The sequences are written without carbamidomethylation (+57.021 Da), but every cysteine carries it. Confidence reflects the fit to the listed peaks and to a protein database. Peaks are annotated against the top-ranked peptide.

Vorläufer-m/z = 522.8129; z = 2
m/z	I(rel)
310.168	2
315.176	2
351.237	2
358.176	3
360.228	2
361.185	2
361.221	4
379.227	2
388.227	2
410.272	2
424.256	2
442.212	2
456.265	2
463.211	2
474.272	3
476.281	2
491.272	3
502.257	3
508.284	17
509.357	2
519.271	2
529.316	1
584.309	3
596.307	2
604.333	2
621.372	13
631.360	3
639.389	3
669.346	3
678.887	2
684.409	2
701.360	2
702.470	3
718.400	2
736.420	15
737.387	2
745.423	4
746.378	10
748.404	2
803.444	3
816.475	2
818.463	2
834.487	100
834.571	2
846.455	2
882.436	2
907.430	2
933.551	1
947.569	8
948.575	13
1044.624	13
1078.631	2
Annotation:
y3 +VSR: 361.22
y4 +F: 508.28
y5 +L: 621.37
y7 +VN: 834.49
y8 +I: 947.57
b4: 424.26
b6 +LF: 684.41
y7-H2O: 816.48
parent: 1044.62
internal LFV: 360.23
internal VNLF: 474.27
Proposed peptide: PIVNLFVSR
Confidence: 0.99
Modifications: none | Chemical formula: C49H81N13O12 | Theoretical neutral mass: 1043.6128 Da | Precursor mass error: -1.5 ppm | Bond coverage: 5 of 8 | Species: Homo sapiens | Measured neutral mass: 1043.611 Da | Order taken from the database: V3-N4, V7-R9

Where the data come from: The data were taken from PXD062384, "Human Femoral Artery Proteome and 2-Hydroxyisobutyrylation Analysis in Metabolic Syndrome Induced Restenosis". The sample is from Homo sapiens. Peptides were produced with trypsin as the protease. The spectra were recorded on timsTOF Pro. These are deconvoluted peaks, so an ion of higher charge, the precursor included, can appear at its 1+ m/z.